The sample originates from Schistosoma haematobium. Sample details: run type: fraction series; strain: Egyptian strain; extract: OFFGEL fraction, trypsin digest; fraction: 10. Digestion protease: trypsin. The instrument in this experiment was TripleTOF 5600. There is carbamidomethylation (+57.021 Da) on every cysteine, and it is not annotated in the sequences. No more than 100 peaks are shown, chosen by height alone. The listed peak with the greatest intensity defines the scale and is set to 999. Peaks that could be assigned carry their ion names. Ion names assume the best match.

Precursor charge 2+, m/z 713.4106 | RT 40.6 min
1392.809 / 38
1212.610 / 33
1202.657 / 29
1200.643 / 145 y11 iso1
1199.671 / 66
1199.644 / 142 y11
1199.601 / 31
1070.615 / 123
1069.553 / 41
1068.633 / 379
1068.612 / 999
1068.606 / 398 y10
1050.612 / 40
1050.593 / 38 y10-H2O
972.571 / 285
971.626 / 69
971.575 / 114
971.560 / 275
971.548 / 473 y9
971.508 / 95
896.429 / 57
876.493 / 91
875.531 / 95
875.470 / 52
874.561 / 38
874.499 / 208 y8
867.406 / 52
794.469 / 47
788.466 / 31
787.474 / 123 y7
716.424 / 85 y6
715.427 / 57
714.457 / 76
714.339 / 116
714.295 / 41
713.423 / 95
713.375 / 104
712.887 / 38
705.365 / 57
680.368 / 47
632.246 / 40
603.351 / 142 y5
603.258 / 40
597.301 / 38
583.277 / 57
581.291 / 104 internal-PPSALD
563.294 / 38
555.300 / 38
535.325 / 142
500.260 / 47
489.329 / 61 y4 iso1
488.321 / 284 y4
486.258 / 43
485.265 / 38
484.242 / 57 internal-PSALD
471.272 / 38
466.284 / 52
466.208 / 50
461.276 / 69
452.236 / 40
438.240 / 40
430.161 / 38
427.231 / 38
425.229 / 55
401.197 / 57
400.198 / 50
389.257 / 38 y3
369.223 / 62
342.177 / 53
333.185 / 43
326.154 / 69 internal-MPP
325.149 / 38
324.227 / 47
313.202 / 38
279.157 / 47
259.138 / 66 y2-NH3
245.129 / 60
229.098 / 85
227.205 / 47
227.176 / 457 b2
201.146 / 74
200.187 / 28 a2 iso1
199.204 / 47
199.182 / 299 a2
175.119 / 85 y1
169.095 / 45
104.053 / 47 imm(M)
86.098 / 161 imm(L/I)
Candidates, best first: {"IIMPPSALDVLTR": "very high"}
Mods: none
Theoretical neutral mass: 1424.8061 Da
From protein: Ubiquitin recognition factor in ER-associated degradation protein 1, variant 2 (UFD1L_1, A0A922LXS4)
Residues: 39-51
Precursor neutral mass: 1424.807 Da
Order taken from the database: L11-T12